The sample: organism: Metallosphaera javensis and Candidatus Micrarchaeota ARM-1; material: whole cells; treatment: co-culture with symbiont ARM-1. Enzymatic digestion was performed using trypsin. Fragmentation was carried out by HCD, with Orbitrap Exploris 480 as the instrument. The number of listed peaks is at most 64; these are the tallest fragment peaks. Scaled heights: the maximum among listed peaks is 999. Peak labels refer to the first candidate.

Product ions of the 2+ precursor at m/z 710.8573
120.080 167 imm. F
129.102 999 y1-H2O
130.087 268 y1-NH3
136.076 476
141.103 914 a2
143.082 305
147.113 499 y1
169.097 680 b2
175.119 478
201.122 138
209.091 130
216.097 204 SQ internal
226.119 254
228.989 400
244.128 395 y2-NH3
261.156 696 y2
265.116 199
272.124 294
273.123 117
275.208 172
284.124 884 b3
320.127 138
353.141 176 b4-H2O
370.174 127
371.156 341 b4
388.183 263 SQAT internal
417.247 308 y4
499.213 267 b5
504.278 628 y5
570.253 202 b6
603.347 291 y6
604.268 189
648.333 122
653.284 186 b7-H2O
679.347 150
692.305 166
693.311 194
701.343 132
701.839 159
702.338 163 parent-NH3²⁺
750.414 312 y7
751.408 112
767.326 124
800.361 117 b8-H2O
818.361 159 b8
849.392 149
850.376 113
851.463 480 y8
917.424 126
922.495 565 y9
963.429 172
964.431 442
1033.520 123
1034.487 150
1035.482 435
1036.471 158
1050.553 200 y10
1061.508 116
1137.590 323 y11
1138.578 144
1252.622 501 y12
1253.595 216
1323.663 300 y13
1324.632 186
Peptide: PADSQATFVSGVNK
Probability: 0.99
PTMs: none; Monoisotopic mass: 1419.6994 Da; Intensity explained: 62%; Precursor neutral mass: 1419.700 Da; Order not shown by the fragments: G11-V12